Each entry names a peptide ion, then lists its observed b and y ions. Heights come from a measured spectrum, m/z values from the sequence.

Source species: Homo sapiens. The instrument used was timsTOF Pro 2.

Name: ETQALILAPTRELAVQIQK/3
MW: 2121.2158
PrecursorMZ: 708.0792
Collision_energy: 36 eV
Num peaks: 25
231.098 370 b2
275.171 200 y2
359.156 422 b3
388.255 533 y3
430.193 437 b4
516.314 407 y4
542.827 674 y9++
543.277 385 b5
615.382 999 y5
641.878 74 y11++
656.361 237 b6
662.367 192 b12++
677.396 333 y12++
686.420 540 y6
733.938 385 y13++
769.445 355 b7
790.480 318 y14++
840.483 340 b8
847.022 259 y15++
882.541 503 y16++
928.546 244 y8
1038.583 222 b10
1282.748 200 y11
1353.785 74 y12
1466.869 74 y13

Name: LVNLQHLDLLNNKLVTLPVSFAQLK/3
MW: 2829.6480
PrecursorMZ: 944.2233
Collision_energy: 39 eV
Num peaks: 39
260.197 483 y2
327.203 379 b3
388.255 403 y3
440.287 298 b4
459.293 362 y4
467.261 201 b8++
552.327 290 y10++
568.345 201 b5
637.367 370 b11++
658.403 161 y12++
693.393 669 y6
694.388 370 b12++
705.404 81 b6
758.436 459 b13++
814.978 258 b14++
818.488 161 b7
836.493 524 y15++
864.512 362 b15++
889.514 999 y8
915.036 435 b16++
933.515 210 b8
949.577 89 y17++
971.578 362 b17++
1002.598 314 y9
1020.104 370 b18++
1046.599 330 b9
1063.633 548 y19++
1103.646 395 y10
1113.154 330 b20++
1132.162 564 y20++
1159.683 346 b10
1196.192 89 y21++
1202.714 274 y11
1252.734 282 y22++
1273.726 177 b11
1286.236 97 b23++
1309.755 354 y23++
1315.798 185 y12
1387.769 338 b12

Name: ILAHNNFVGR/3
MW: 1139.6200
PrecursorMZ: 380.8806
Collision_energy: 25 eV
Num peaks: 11
232.140 276 y2
331.209 719 y3
422.215 719 y7++
435.271 121 b4
457.733 250 y8++
478.277 474 y4
592.320 293 y5
663.357 43 b6
706.363 999 y6
843.422 99 y7
914.459 103 y8

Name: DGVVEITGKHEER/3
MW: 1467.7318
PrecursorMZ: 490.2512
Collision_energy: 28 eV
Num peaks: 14
272.124 491 b3
304.162 282 y2
378.193 254 y6++
428.717 892 y7++
433.204 73 y3
485.259 914 y8++
549.781 412 y9++
570.263 356 y4
599.315 999 y10++
698.358 322 y5
755.379 237 y6
856.427 350 y7
969.511 260 y8
1098.554 164 y9

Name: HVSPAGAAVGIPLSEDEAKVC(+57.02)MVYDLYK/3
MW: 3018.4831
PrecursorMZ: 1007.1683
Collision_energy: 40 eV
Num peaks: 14
310.176 141 y2
423.260 128 y3
620.315 307 b7
659.830 500 y10++
695.349 500 y11++
701.350 781 y5
790.421 128 b9
847.442 999 b10
931.459 128 y7
1091.490 154 y8
1300.143 423 y24++
1318.653 307 y10
1386.738 410 b15
1392.185 602 y26++

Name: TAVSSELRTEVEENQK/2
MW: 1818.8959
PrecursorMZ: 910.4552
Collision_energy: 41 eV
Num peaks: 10
389.214 329 y3
518.257 999 y4
647.299 513 y5
976.458 329 y8
1132.559 263 y9
1173.611 329 b11
1302.654 315 b12
1374.686 342 y11
1431.696 131 b13
1545.739 158 b14

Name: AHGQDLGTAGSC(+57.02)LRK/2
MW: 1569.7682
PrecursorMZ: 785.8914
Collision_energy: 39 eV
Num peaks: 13
209.103 536 b2
394.183 999 b4
509.210 268 b5
622.294 901 b6
663.361 268 y5
720.382 244 y6
780.363 244 b8
791.419 292 y7
949.488 999 y9
1062.572 268 y10
1177.599 804 y11
1305.658 853 y12
1362.679 268 y13

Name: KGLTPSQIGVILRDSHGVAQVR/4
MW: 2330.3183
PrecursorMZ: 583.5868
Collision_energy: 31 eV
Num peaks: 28
299.208 365 b3
356.703 547 b7++
383.720 504 y7++
400.255 530 b4
402.246 191 y3
413.245 96 b8++
427.236 87 y8++
441.756 556 b9++
473.283 487 y4
484.749 374 y9++
562.800 235 y10++
572.352 252 y5
584.340 487 b6
619.342 269 y11++
629.373 391 y6
675.884 235 y12++
712.399 96 b7
725.418 504 y13++
739.938 217 b14++
753.929 999 y14++
766.432 452 y7
783.454 452 b15++
810.471 756 y15++
825.483 235 b8
853.464 182 y8
918.016 104 y17++
966.542 582 y18++
968.491 174 y9

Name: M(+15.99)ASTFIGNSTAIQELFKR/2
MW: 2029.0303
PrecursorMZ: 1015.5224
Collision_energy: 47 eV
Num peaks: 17
303.214 580 y2
450.282 919 y3
554.228 193 b5
563.366 983 y4
667.312 806 b6
692.409 548 y5
820.468 354 y6
838.376 838 b8
933.552 370 y7
1004.589 677 y8
1026.456 435 b10
1105.636 177 y9
1192.668 500 y10
1306.711 161 y11
1363.733 999 y12
1476.817 338 y13
1623.885 161 y14

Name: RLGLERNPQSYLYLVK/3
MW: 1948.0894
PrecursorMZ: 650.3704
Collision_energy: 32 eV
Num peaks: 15
246.181 93 y2
270.192 483 b2
420.246 212 b7++
569.341 85 b5
576.318 779 b10++
657.849 364 b11++
690.885 610 y11++
714.391 999 b12++
755.407 271 y12++
795.923 491 b13++
852.465 601 b14++
885.508 102 y7
901.999 719 b15++
1110.619 85 y9
1314.691 203 b11